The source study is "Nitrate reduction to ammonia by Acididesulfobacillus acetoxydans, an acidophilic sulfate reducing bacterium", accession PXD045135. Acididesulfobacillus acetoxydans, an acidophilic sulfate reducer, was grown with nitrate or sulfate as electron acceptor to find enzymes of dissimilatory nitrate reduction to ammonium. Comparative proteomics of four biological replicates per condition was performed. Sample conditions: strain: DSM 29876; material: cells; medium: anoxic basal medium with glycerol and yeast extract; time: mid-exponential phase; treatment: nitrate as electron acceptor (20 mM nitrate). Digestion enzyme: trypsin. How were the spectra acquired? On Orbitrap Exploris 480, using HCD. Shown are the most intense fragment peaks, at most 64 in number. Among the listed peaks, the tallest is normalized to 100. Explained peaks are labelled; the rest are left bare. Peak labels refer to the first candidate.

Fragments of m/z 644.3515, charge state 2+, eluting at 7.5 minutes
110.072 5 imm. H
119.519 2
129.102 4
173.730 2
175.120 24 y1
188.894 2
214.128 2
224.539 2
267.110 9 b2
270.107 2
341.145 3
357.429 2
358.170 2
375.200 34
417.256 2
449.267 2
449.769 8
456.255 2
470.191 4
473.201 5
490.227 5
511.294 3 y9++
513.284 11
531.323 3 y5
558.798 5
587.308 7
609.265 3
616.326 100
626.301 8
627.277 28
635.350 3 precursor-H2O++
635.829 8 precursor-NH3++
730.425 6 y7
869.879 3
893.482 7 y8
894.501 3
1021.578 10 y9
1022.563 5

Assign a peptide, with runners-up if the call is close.
HEKYAQSVVAR
Estimated confidence: 0.99

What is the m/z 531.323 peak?
At m/z 531.323 the ion is y5, which denotes the last 5 residues (SVVAR), charge 1+.